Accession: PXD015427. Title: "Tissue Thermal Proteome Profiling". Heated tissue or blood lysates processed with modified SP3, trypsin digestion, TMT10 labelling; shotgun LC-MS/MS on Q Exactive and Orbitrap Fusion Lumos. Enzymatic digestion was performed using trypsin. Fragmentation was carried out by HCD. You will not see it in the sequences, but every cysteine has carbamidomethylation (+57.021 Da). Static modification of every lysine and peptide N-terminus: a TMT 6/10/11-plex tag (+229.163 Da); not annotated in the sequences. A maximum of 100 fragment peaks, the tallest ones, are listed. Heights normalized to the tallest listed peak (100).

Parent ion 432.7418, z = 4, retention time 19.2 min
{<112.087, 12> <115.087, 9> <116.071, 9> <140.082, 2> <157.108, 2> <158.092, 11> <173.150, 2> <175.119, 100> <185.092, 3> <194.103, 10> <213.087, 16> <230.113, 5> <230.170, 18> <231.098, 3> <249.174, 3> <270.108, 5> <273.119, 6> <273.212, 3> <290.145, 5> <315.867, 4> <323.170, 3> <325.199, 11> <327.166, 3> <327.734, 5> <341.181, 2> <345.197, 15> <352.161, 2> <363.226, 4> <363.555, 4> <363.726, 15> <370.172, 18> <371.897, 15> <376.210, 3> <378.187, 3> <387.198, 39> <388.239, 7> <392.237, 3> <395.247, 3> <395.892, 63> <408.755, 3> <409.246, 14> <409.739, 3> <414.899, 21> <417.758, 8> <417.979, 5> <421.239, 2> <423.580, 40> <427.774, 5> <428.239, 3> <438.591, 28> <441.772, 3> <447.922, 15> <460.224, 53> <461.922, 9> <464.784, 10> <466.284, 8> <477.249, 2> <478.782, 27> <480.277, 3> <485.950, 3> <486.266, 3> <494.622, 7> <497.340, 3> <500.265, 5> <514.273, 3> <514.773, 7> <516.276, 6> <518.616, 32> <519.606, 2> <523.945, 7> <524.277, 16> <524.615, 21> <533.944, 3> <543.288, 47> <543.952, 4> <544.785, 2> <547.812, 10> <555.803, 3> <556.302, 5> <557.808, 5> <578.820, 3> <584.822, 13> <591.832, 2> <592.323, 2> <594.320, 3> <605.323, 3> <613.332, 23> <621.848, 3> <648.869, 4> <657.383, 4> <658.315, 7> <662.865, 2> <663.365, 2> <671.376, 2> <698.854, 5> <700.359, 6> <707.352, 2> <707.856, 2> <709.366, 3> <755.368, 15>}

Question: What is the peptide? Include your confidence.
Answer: DDKRPDGVPDR
Est. probability: 99%

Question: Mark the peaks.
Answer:
- immonium R-NH3, 112.087
- y1-H2O, 157.108
- y1-NH3, 158.092
- y1, 175.119
- internal PD-CO, 185.092
- y3^2+, 194.103
- internal PD, 213.087
- cleaved tag, 230.170
- internal PDG, 270.108
- y2-NH3, 273.119
- y2, 290.145
- b4^3+, 325.199
- b1, 345.197
- y3-NH3, 370.172
- y7^2+, 378.187
- y3, 387.198
- b6^3+, 395.892
- b3^2+, 409.246
- b7^3+, 414.899
- y9^3+, 423.580
- prec-H2O^4+, 428.239
- b8^3+, 447.922
- b2, 460.224
- y10^3+, 461.922
- b4-NH3^2+, 478.782
- b9^3+, 480.277
- y4, 486.266
- b10^3+, 518.616
- y5, 543.288
- b6-NH3^2+, 584.822
- b7-NH3^2+, 613.332
- b7^2+, 621.848
- y6, 658.315
- b8-NH3^2+, 662.865
- b8-NH3^2+ M+1, 663.365
- b8^2+, 671.376
- y7, 755.368